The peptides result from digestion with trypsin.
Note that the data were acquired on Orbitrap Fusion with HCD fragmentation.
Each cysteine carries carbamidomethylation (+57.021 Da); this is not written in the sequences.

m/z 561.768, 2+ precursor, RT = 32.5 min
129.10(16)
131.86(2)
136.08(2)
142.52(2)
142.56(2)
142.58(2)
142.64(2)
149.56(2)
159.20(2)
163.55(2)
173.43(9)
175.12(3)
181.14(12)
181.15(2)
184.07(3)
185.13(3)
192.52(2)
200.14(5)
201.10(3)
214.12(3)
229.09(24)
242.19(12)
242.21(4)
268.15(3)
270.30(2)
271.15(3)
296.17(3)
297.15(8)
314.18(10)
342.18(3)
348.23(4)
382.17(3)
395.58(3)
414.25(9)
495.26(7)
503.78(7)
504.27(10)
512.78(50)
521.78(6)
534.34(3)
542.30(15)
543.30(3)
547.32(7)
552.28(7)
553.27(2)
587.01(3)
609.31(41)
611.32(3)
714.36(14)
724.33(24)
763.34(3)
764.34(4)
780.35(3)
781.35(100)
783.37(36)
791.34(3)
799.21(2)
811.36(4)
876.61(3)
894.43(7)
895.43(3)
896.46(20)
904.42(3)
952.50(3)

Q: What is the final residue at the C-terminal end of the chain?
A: R, that is, arginine.

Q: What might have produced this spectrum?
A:
1) GGNIGDGGGAADR[Label:13C(6)] 90%

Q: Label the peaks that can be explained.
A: y_1 = 181.14 | a_3 = 201.10 | b_3 = 229.09 | y_2 = 296.17 | a_4 = 314.18 | b_4 = 342.18 | b_5-17 = 382.17 | y_5 = 495.26 | y_6 = 552.28 | y_7 = 609.31 | y_8 = 724.33 | y_9-18 = 763.34 | y_9 = 781.35 | y_10 = 894.43